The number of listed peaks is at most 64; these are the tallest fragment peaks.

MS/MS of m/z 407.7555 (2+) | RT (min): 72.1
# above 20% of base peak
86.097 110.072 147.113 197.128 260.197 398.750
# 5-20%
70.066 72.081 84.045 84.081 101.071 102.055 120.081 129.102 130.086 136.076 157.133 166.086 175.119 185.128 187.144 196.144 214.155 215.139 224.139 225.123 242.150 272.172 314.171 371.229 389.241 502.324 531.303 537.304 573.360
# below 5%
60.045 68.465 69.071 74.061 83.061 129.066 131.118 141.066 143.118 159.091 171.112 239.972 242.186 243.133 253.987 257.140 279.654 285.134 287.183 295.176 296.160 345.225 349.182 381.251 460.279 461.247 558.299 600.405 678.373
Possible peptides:
1. QLAIELK (confident)
Formula: C37H67N9O11
Monoisotopic mass: 813.4960 Da
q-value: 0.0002
Precursor neutral mass: 813.496 Da
Ions assigned: 147.113 = y1 | 260.197 = y2 | 389.241 = y3 | 502.324 = y4 | 573.360 = y5 | 287.183 = y5^2 | 242.150 = b2 | 129.102 = y1-18 | 130.086 = y1-17 | 242.186 = y2-18 | 371.229 = y3-18 | 224.139 = b2-18 | 225.123 = b2-17 | 295.176 = b3-18 | 296.160 = b3-17 | 537.304 = b5-18 | 101.071 = a1 | 214.155 = a2 | 398.750 = precursor-18^2 | 157.133 = internal-LA-28 | 185.128 = internal-LA | 215.139 = internal-IE-28 | 243.133 = internal-IE | 314.171 = internal-AIE | 84.045 = imm E-18 | 84.081 = imm K-17 | 86.097 = imm L/I | 102.055 = imm E

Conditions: The study covers Homo sapiens and Mus musculus. The proteins had been digested by trypsin. Analysis was carried out on Q Exactive.